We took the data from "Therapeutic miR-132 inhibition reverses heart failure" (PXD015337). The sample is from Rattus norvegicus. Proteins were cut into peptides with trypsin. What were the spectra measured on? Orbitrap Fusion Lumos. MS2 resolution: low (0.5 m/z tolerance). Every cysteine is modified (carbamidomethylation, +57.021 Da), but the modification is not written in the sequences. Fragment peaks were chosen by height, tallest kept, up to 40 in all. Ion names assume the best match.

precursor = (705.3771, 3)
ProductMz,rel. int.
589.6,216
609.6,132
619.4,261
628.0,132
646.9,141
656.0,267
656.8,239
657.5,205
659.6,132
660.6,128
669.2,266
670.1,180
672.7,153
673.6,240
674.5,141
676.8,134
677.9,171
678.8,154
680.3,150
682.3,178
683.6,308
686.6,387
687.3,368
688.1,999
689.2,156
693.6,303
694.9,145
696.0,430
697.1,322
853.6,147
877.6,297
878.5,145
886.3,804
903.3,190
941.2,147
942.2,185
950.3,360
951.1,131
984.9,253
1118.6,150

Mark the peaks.
y7 = 877.6, y9^2 = 589.6, y10^2 = 646.9, y14^2 = 886.3, y15^2 = 950.3, b10^2 = 619.4, b11^2 = 669.2, b14^2 = 853.6, b15^2 = 903.3, b16^2 = 984.9, y7+i = 878.5

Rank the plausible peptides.
#1 SKQPRPQDHYVQLQVYK (99%)

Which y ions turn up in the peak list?
y7, y9, y10, y14 and y15.